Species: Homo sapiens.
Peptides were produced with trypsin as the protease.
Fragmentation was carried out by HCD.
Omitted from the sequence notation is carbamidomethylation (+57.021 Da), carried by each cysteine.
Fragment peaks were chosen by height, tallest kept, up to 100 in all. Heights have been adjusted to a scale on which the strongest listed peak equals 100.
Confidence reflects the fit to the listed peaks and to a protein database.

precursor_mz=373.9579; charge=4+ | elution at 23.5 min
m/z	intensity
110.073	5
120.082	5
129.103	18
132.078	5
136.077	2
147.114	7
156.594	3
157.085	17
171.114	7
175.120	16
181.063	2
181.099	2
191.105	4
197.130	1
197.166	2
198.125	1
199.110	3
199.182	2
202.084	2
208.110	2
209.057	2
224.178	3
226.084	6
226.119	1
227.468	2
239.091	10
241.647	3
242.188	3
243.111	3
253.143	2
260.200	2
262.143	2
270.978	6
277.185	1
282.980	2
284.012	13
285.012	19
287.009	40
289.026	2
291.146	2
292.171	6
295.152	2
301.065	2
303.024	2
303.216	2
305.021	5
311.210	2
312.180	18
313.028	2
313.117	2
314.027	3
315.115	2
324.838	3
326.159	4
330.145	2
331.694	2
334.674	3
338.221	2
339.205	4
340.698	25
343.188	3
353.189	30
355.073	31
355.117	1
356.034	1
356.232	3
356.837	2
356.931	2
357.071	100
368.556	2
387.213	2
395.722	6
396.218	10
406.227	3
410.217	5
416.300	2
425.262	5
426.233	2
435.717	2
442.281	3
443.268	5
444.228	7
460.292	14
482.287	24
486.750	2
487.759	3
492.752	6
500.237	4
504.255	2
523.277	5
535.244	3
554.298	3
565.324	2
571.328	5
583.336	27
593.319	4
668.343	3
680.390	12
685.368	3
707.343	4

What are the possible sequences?
KINSQNQPTGIHR, probability 99%

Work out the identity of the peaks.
{"110.073": "imm H", "156.594": "y2^2", "175.120": "y1", "224.178": "b2-H2O", "227.468": "y6^3", "241.647": "y4^2", "242.188": "b2", "292.171": "y5^2", "295.152": "y2-NH3", "312.180": "y2", "330.145": "internal NSQ", "331.694": "y6-H2O^2", "334.674": "b6-NH3^2", "338.221": "b3-H2O", "339.205": "b3-NH3", "340.698": "y6^2", "343.188": "b6^2", "356.232": "b3", "395.722": "y7-H2O^2", "396.218": "y7-NH3^2", "425.262": "y3", "443.268": "b4", "482.287": "y4", "554.298": "b5-NH3", "565.324": "y5-H2O", "571.328": "b5", "583.336": "y5", "668.343": "b6-NH3", "680.390": "y6", "685.368": "b6"}

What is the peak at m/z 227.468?
m/z 227.468 corresponds to y6^3, i.e. the last 6 residues (PTGIHR), charge 3+.

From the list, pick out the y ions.
y1, y2, y3, y4, y5 and y6.